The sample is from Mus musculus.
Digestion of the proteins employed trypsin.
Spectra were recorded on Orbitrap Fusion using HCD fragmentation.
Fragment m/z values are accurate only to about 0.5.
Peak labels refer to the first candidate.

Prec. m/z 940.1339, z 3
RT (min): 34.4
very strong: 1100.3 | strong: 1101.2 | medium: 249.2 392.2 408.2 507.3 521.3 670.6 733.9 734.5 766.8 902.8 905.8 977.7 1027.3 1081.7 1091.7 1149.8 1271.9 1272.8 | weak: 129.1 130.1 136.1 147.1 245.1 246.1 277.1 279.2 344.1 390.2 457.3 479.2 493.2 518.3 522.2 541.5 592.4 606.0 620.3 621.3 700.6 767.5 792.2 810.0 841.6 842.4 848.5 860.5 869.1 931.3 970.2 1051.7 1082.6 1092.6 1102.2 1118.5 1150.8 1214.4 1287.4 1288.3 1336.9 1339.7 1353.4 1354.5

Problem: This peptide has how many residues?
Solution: Length: 24 residues.

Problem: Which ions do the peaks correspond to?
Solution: 147.1: y1 +K, 1081.7: y10, 541.5: y10^2, 606.0: y11^2 +E, 1339.7: y12 +E, 670.6: y12^2, 841.6: y15^2 +VQD, 970.2: y17^2 +EK, 1100.3: y19^2 +PY, 733.9: y19^3, 1149.8: y20^2 +V, 1271.9: y22^2 +DE, 902.8: y23^3 +Y, 277.1: b2 +IY, 392.2: b3 +D, 521.3: b4 +E, 620.3: b5 +V, 1336.9: b23^2, 129.1: y1-H2O, 1091.7: y19-NH3^2, 860.5: b14-H2O^2, 249.2: a2, 136.1: imm Y, 522.2: b4 iso1, 621.3: b5 iso1, 1082.6: y10 iso1

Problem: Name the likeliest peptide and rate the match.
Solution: IYDEVPYEKVQDEEPQRPTGAQVK (confidence 99%)

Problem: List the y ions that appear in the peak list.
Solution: y1, y10, y11, y12, y15, y17, y19, y20, y22 and y23.